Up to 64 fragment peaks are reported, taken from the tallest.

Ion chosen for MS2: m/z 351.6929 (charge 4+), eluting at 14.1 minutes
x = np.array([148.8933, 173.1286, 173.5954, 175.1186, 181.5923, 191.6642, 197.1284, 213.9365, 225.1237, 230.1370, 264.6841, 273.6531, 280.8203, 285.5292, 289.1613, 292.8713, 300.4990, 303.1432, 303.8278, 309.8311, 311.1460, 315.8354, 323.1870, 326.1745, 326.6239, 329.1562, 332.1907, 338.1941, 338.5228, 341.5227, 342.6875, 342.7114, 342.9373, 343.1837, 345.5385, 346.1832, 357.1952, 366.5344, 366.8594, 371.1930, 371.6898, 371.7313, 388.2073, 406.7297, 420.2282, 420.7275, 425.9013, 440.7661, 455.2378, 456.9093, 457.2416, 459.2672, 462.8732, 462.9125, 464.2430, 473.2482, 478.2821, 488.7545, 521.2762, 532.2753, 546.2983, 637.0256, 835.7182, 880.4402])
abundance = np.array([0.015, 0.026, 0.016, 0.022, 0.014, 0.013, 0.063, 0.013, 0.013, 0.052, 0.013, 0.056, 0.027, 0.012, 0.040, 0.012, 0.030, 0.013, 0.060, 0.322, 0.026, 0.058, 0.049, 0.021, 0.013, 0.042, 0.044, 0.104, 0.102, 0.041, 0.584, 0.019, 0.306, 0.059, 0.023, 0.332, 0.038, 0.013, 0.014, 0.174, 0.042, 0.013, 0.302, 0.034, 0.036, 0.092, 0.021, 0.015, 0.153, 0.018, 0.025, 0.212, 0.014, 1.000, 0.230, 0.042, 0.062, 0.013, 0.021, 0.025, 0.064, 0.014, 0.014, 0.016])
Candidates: {"QIVSHGHVSIGNR": "99%"}
Modified residues: none; Theoretical neutral mass: 1402.7429 Da; Precursor mass error: -0.3 ppm; Bond coverage: 11 of 12; From protein: Small ribosomal subunit protein uS4 (rps4p, A0A060HHK3); Observed mass: 1402.742 Da; Residues whose order the peaks leave open: G6-H7
Peaks accounted for: y3²⁺ 173.5954 | y1 175.1186 | b2-NH3 225.1237 | y4²⁺ 230.1370 | y5²⁺ 273.6531 | y2 289.1613 | b9³⁺ 315.8354 | y6²⁺ 323.1870 | y9³⁺ 326.1745 | y3-NH3 329.1562 | y3 346.1832 | b7-H2O²⁺ 371.1930 | y11³⁺ 388.2073 | y8²⁺ 420.2282 | b8-H2O²⁺ 420.7275 | y12³⁺ 425.9013 | y4 459.2672 | b9-H2O²⁺ 464.2430 | b9²⁺ 473.2482 | y9²⁺ 488.7545 | b10-NH3²⁺ 521.2762 | y10²⁺ 532.2753 | y5 546.2983

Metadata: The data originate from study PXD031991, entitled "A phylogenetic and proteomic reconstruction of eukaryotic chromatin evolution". Digestion: trypsin. Instrument and fragmentation method: Orbitrap Fusion Lumos, CID.